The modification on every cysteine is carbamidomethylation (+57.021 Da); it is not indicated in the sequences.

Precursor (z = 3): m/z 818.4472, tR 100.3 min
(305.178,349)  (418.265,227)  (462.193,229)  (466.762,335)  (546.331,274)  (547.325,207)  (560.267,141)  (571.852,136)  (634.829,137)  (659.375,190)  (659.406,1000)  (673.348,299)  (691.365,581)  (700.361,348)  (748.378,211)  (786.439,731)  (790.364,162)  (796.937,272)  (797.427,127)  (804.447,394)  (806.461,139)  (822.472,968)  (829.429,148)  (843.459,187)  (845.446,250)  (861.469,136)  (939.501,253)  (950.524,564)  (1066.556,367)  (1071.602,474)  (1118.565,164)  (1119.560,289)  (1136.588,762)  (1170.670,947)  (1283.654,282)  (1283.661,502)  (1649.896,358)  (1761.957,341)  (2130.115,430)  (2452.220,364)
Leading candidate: LLFDTTIGPLVFADQYLQLSAK (confidence 0.99)
PTMs: none
Elemental formula: C116H181N25O33
Intensity explained: 69%
Bonds covered: 12 of 21
Neutral mass: 2452.320 Da
Identified fragments: 659.406 [y6]; 822.472 [y7]; 1170.670 [b11]; 1136.588 [y10]; 786.439 [b7-H2O]; 691.365 [b6]; 950.524 [y8]; 1283.661 [y11]; 1071.602 [b10]; 804.447 [b7]; 1649.896 [y15]; 305.178 [y3]; 466.762 [y8-H2O^2]; 673.348 [b6-H2O]; 1119.560 [y10-NH3]; 546.331 [y5]; 796.937 [y14^2]; 418.265 [y4]; 843.459 [b8-H2O]; 1118.565 [y10-H2O]; 861.469 [b8]

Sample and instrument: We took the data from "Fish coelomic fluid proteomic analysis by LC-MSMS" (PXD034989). Cleavage enzyme: trypsin. Measured on timsTOF Pro.